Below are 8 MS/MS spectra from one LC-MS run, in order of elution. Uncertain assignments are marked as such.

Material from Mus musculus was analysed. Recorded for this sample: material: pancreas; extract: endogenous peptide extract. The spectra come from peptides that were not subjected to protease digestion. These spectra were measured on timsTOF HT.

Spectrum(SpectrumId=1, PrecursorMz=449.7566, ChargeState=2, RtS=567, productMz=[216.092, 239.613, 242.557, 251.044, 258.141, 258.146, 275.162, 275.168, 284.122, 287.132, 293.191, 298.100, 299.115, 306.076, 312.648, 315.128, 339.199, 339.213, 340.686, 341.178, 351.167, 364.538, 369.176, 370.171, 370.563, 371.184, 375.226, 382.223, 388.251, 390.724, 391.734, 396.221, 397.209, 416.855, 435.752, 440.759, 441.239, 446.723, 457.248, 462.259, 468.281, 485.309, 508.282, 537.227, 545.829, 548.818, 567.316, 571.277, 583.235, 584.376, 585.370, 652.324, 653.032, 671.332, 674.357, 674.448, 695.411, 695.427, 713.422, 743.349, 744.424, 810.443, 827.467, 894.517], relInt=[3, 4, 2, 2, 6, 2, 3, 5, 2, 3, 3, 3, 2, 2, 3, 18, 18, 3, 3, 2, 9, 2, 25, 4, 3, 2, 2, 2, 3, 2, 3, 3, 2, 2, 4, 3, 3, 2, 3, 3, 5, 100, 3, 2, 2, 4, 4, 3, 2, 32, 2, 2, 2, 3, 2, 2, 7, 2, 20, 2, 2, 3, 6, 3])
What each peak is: y(2) +QK at 275.168; y(3) +I at 388.251; y(4) +P at 485.309; y(5) +V at 584.376; y(6) +E at 713.422; y(7) +N at 827.467; b(3) +ANE at 315.128; y(2)-NH3 at 258.146; y(4)-NH3 at 468.281; y(6)-H2O at 695.411; y(7)-NH3 at 810.443; b(3)-NH3 at 298.100; a(3) at 287.132; precursor-NH3++ at 441.239
Top hit: ANEVPIQK, very strong
Modified residues: none
Molecular formula: C39H67N11O13
Explained intensity: 54%
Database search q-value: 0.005
From protein: Glycine amidinotransferase, mitochondrial (Gatm, Q9D964)
Neutral mass: 897.499 Da

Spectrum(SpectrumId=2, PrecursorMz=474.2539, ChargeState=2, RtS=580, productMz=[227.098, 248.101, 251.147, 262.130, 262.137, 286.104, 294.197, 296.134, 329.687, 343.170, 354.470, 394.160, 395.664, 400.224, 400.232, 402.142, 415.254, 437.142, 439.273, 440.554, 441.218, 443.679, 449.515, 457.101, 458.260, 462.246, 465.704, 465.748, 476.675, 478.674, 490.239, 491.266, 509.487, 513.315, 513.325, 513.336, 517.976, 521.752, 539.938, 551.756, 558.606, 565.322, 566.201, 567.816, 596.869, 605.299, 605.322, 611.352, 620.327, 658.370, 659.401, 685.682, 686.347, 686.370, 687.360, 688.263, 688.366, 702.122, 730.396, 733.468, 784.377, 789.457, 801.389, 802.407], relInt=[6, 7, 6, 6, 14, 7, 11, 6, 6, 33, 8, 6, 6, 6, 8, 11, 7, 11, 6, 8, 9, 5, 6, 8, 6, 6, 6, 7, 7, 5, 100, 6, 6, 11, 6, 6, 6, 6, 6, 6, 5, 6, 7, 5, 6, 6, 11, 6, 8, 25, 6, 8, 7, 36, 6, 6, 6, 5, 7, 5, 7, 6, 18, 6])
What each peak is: y(2) +DK at 262.137; y(4) +PV at 458.260; y(5) +F at 605.322; b(3) +RAD at 343.170; b(4) +F at 490.239; b(6) +PV at 686.370; b(7) +D at 801.389; b(7)-NH3 at 784.377; a(4) at 462.246
Top hit: RADFPVDK, moderate
Neutral mass: 946.493 Da

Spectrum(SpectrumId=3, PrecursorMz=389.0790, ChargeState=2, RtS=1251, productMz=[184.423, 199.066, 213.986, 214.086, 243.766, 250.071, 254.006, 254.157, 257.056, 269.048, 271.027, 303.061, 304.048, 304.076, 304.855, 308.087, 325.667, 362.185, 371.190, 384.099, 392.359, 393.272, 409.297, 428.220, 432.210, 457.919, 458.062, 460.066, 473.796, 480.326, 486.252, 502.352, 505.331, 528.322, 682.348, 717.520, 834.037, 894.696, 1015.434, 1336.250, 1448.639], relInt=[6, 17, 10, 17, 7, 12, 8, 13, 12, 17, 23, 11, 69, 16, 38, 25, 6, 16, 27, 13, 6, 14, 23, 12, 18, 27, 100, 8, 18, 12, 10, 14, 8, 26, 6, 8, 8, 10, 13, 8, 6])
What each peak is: -
Top hit: not identified
Neutral mass: 776.143 Da

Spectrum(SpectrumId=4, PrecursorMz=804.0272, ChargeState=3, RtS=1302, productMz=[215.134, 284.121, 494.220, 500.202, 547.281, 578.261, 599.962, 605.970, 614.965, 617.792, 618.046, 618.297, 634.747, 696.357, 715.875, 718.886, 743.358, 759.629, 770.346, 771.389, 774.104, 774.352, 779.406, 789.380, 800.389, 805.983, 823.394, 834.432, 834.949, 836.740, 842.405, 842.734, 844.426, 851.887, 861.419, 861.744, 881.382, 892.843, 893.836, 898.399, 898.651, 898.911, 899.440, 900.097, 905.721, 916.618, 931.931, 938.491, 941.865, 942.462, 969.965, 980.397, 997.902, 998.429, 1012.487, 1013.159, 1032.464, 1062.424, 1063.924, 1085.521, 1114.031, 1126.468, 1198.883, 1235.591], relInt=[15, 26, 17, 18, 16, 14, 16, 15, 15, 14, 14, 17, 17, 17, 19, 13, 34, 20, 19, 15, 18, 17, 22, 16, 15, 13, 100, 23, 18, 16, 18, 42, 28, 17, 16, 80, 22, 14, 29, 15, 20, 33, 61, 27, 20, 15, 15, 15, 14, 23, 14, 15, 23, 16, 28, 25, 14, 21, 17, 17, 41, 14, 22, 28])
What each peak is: -
Top hit: no peptide assigned
Neutral mass: 2409.060 Da

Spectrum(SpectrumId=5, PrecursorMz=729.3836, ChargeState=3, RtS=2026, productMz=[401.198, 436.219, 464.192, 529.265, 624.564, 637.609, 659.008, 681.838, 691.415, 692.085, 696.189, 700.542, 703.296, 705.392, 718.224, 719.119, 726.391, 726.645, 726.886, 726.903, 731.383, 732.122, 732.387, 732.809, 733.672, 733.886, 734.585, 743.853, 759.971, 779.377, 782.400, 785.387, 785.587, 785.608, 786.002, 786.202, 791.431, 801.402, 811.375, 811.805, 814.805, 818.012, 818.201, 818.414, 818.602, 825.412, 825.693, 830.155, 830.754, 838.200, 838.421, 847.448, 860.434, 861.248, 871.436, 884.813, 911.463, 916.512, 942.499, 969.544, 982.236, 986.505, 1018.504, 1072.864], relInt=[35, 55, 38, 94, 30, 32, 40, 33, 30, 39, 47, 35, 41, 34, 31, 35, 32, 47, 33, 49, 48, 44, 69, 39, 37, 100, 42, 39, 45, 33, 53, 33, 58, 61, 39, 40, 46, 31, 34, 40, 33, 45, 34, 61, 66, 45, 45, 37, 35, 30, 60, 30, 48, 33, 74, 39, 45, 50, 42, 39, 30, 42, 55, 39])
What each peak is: -
Top hit: none found
Neutral mass: 2185.129 Da

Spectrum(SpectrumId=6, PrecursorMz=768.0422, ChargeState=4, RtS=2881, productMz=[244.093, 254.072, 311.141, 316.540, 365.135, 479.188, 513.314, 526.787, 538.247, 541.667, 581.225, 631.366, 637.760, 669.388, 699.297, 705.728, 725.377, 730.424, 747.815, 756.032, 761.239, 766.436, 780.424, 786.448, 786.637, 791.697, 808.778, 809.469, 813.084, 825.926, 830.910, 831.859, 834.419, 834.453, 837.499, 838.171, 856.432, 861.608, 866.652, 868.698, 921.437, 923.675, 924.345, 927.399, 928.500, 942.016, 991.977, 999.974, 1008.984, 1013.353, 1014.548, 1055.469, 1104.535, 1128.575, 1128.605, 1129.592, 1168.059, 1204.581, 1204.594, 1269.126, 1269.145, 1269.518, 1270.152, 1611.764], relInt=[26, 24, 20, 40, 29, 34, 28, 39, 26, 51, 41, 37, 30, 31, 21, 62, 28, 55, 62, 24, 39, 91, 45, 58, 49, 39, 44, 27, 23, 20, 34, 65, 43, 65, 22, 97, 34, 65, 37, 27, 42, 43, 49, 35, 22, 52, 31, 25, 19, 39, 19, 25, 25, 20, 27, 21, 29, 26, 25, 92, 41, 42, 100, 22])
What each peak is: -
Top hit: no confident match
Neutral mass: 3068.140 Da

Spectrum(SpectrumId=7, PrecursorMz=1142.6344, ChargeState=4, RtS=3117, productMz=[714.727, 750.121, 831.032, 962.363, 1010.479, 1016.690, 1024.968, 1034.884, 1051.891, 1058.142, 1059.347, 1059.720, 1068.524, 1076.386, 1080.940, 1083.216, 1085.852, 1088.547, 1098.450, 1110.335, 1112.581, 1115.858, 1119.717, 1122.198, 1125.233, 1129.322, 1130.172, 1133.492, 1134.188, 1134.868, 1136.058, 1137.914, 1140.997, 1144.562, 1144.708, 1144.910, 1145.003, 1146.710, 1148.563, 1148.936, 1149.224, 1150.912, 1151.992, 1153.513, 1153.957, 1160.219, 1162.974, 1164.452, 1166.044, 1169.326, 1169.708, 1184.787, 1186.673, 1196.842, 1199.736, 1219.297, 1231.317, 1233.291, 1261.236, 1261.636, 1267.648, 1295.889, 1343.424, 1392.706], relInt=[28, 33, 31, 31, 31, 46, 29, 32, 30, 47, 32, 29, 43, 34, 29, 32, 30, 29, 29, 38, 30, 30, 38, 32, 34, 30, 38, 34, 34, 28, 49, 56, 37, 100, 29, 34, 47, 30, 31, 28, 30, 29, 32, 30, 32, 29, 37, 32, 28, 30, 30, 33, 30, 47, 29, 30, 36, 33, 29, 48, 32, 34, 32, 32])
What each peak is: -
Top hit: unidentified
Neutral mass: 4566.508 Da

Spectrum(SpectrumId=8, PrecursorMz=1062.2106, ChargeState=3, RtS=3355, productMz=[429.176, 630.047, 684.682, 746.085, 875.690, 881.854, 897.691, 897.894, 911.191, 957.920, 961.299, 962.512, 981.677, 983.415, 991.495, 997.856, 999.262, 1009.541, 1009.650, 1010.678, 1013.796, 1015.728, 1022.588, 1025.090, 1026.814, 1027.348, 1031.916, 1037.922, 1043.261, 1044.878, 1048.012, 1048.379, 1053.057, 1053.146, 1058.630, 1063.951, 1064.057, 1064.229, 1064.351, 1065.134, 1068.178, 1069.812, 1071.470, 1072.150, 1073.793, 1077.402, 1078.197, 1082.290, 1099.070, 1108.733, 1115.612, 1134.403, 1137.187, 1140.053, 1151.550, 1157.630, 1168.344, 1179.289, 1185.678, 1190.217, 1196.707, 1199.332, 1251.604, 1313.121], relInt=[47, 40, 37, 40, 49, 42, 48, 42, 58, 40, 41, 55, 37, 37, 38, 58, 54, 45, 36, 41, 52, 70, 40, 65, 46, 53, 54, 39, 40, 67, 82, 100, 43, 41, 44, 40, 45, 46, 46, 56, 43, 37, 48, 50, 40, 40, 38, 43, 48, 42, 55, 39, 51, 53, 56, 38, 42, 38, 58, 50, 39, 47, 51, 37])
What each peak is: -
Top hit: unknown
Neutral mass: 3183.610 Da